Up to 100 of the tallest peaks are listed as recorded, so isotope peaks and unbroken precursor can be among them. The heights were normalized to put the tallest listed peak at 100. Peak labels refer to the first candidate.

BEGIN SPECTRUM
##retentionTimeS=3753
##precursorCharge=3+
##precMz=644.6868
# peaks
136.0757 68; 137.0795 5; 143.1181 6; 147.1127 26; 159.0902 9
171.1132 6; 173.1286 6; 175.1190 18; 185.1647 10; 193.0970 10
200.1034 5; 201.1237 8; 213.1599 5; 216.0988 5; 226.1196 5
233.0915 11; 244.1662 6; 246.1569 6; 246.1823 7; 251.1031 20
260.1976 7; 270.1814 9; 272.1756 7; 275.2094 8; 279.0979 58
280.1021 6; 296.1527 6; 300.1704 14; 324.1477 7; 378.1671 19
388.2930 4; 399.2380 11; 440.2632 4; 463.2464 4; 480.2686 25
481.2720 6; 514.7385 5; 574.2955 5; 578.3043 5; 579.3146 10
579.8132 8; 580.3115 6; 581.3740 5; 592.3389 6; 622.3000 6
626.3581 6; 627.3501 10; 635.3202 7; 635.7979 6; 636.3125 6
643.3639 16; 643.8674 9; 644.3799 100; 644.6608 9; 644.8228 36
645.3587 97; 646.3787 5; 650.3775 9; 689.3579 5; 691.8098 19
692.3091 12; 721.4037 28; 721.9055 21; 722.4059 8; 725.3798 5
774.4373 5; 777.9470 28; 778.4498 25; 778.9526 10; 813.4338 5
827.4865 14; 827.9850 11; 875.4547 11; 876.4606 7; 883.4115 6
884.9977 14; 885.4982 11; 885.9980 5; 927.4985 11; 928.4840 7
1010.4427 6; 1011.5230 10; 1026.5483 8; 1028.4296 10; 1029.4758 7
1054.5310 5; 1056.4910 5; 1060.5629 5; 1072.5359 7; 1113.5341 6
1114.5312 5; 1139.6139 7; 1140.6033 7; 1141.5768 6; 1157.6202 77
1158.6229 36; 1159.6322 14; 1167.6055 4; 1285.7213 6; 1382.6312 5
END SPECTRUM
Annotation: 147.1127 y1+ | 275.2094 y2+ | 388.2930 y3+ | 646.3787 y5+ | 774.4373 y6+ | 1060.5629 y9+ | 1157.6202 y10+ | 579.3146 y10++ | 1285.7213 y11+ | 721.4037 y13++ | 777.9470 y14++ | 827.4865 y15++ | 884.9977 y16++ | 279.0979 b2+ | 378.1671 b3+ | 1139.6139 y10-H2O+ | 1140.6033 b11-H2O+ | 251.1031 a2+ | 143.1181 int. LG-CO | 171.1132 int. LG | 185.1647 int. VL-CO | 213.1599 int. VL | 270.1814 int. VLG | 136.0757 Y immonium | 137.0795 Y immonium isotope | 280.1021 b2+ isotope | 579.8132 y10++ isotope | 580.3115 y10++ 2nd isotope | 721.9055 y13++ isotope | 722.4059 y13++ 2nd isotope | 778.4498 y14++ isotope | 778.9526 y14++ 2nd isotope | 827.9850 y15++ isotope | 885.4982 y16++ isotope | 885.9980 y16++ 2nd isotope | 1158.6229 y10+ isotope | 1159.6322 y10+ 2nd isotope
Sequence: YDVLGVKPNATQEELKK [confident, 99%]
Modifications: none; Elemental formula: C86H142N22O28; Error: +1.1 ppm; Bonds covered: 12 of 16; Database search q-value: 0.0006; From protein: DnaJ homolog subfamily A member 1 (DNAJA1, P31689); Residues: 8-24; Specificity: one end was not made by the enzyme; Residues the ladder does not order: G5-V6, N9-T11

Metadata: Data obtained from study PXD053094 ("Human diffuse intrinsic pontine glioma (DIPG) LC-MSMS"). Origin (species): Homo sapiens. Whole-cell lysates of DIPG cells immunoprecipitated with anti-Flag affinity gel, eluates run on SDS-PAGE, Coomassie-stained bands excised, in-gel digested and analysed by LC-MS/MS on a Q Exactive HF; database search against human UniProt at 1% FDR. Conditions of this sample: material: anti-Flag immunoprecipitate from whole-cell lysate; extract: Flag affinity pull-down, SDS-PAGE gel bands. Enzyme used for proteolysis: trypsin. For these measurements the instrument was Q Exactive HF and fragmentation was done by HCD.